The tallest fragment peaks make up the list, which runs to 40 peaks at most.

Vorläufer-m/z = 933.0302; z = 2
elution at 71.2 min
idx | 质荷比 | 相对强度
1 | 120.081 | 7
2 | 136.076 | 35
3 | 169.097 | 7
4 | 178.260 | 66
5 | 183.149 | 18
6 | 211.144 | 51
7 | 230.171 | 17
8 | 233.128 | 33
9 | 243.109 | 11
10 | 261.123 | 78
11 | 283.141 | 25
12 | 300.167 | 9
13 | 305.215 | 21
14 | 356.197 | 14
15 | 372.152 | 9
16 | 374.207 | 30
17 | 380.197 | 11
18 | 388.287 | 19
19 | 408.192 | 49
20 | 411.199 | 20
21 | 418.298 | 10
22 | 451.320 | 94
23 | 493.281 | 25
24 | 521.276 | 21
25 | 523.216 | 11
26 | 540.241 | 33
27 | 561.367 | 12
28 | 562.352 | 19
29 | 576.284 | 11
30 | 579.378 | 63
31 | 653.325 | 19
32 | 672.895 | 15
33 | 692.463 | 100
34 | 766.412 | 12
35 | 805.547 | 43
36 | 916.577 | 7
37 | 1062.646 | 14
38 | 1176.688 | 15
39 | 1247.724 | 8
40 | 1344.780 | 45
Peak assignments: 451.320 y1+; 579.378 y2+; 692.463 y3+; 805.547 y4+; 1062.646 y6+; 1176.688 y7+; 1247.724 y8+; 1344.780 y9+; 672.895 y9++; 211.144 b2+; 374.207 b3+; 521.276 b4+; 561.367 y2-H2O+; 562.352 y2-NH3+; 916.577 y5-H2O+; 356.197 b3-H2O+; 183.149 a2+; 493.281 a4+; 169.097 int. PA; 233.128 int. PY-CO; 243.109 int. NQ; 261.123 int. PY; 283.141 int. PAN; 372.152 int. NQE; 408.192 int. PYF; 411.199 int. PANQ; 540.241 int. PANQE; 576.284 int. PYFPA; 653.325 int. PANQEI; 120.081 imm. F; 136.076 imm. Y; 305.215 intact tag
Best candidate: IPYFPANQEILQK[TMTpro] [99%]
Calculated mass: 1864.0419 Da | Error: +2.1 ppm | Matched intensity: 86% | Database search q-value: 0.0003 | Species: Mus musculus | Order not shown by the fragments: I1-P2, Q8-E9

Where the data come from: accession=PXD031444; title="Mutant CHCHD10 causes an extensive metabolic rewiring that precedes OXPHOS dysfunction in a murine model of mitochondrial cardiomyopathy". The sample derives from Mus musculus. Conditions of this sample: material: heart. Peptides were produced with trypsin as the protease. The peptide ions were fragmented by HCD; the mass spectrometer was Orbitrap Fusion Lumos.